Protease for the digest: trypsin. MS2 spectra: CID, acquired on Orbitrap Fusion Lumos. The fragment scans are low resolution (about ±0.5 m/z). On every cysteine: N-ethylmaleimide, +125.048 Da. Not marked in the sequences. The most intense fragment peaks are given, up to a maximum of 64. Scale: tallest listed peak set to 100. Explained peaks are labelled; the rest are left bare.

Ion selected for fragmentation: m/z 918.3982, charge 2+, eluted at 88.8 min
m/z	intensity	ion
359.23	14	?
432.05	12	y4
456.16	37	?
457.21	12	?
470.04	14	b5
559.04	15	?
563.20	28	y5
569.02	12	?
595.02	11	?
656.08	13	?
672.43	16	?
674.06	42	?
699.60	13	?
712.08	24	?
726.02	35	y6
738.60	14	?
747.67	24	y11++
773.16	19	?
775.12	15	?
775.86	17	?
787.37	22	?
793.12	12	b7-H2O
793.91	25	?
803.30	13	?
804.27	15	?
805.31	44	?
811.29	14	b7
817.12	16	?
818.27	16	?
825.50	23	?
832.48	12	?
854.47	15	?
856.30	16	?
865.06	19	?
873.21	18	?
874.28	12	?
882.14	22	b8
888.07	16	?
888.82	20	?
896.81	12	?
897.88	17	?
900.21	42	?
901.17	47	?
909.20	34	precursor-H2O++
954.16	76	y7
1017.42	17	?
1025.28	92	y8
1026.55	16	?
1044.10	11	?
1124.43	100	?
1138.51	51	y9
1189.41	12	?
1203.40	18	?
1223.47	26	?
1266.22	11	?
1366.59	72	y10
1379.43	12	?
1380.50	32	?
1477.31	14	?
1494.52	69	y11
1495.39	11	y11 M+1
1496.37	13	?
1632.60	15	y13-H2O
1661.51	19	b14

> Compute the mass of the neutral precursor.
Taking the proton mass 1.00728 off the m/z and then multiplying by 2 gives 1834.782 Da.

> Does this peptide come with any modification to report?
No reportable modification.

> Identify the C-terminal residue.
R, that is, arginine.

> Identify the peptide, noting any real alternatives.
  ANGVQCLACYMEAGR - 0.99

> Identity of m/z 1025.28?
For m/z 1025.28, the assignment is y8: the last 8 residues (ACYMEAGR), charge 1+.

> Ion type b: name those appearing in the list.
b5, b7, b8 and b14.